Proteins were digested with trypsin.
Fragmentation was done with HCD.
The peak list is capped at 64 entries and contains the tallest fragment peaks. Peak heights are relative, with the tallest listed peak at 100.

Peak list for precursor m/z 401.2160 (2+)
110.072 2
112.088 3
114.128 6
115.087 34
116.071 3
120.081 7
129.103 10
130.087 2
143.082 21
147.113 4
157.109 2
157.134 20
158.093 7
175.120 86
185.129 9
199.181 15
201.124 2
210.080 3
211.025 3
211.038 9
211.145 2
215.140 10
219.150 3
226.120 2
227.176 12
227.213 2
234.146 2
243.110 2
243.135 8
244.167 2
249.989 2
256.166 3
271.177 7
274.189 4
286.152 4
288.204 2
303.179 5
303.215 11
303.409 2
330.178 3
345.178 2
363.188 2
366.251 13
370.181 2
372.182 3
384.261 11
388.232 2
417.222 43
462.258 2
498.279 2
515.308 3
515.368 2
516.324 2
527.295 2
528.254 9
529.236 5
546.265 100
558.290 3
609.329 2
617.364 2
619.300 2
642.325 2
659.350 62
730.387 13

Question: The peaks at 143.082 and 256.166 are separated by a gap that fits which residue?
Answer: The distance between the peaks is 113.084, which fits the residue mass of leucine or isoleucine (L/I), 113.084.

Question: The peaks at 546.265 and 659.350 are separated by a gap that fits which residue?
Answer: The gap is 113.085, which matches leucine or isoleucine (L/I), residue mass 113.084.

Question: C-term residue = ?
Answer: Residue: arginine (R).

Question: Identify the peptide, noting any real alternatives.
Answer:
1. AAIENQR | 99%

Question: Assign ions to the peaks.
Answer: y1 = 175.120, y2 = 303.179, y3 = 417.222, y4 = 546.265, y5 = 659.350, y5++ = 330.178, y6 = 730.387, b2 = 143.082, b3 = 256.166, y1-H2O = 157.109, y1-NH3 = 158.093, y2-NH3 = 286.152, y4-H2O = 528.254, y4-NH3 = 529.236, y5-NH3 = 642.325, a2 = 115.087, internal-AI-CO = 157.134, internal-AI = 185.129, internal-IE-CO = 215.140, internal-NQ = 243.110, internal-IE = 243.135, R-NH3 immonium = 112.088

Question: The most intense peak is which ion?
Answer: The ion y4 accounts for m/z 546.265: the last 4 residues (ENQR), charge 1+.

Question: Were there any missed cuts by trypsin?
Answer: There are none.